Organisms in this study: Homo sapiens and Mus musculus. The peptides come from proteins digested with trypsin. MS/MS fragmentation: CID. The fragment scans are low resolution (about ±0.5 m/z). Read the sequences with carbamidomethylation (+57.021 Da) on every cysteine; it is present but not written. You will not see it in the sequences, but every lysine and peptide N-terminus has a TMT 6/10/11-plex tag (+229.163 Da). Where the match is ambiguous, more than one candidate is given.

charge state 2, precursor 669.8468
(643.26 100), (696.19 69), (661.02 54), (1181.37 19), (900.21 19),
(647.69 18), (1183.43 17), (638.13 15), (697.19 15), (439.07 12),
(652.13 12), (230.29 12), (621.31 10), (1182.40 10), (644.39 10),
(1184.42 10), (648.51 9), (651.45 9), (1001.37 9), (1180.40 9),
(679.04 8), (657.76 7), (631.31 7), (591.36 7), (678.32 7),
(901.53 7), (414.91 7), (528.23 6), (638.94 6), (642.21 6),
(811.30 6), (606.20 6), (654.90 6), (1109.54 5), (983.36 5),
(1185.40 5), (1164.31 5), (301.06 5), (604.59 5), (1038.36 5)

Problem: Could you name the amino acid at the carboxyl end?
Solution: Arginine, i.e. R.

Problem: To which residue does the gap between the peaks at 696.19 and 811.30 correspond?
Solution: The residue mass of aspartate (D) is 115.03, which matches the gap of 115.11.

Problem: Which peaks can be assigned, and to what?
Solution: 439.07 y3, 696.19 y5, 811.30 y6, 1038.36 y8, 301.06 b1, 528.23 b3, 643.26 b4, 900.21 b6, 1001.37 b7, 1164.31 b8, 678.32 y5-H2O, 983.36 b7-H2O, 661.02 parent-H2O^2+, 644.39 b4 isotope, 697.19 y5 isotope

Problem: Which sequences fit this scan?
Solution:
  ANIDQETYR (0.99)

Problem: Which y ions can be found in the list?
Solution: y3, y5, y6 and y8.

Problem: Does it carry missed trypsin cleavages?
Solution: Zero.